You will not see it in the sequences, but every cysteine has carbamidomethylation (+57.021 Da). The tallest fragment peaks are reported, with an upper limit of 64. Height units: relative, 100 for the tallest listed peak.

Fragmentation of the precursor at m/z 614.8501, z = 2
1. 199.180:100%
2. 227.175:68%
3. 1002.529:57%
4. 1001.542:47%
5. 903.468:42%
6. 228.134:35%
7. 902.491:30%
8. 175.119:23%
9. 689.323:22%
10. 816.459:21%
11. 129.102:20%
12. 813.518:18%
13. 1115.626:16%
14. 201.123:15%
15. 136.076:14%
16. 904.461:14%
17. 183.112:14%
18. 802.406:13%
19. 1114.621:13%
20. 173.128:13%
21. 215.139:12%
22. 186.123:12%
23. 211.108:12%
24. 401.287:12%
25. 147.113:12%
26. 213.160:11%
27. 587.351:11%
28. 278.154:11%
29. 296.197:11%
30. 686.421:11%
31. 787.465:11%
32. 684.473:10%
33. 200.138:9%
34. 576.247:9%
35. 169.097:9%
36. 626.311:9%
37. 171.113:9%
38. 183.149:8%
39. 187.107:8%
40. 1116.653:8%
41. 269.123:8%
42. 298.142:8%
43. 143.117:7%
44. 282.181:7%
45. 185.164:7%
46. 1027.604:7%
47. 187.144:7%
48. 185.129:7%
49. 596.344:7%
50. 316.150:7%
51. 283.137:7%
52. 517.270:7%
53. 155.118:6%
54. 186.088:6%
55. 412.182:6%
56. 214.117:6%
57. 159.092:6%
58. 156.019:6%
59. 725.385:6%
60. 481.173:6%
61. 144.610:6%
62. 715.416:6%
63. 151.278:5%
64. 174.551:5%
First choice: ILVTLLHEM(+31.99)K [leaning]
Fragment assignments:
- 199.180: a2
- 227.175: b2
- 1002.529: y8
- 903.468: y7
- 689.323: y5
- 129.102: y1-H2O
- 1115.626: y9
- 802.406: y6
- 147.113: y1
- 576.247: y4

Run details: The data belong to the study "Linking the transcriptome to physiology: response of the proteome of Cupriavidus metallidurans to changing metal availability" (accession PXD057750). The sample under study is from Cupriavidus metallidurans CH34. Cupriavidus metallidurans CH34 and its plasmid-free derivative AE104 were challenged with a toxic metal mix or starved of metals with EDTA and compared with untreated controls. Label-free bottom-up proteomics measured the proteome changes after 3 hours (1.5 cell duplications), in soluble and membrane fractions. Protease used: trypsin. Instrument and fragmentation method: Orbitrap Exploris 480, HCD.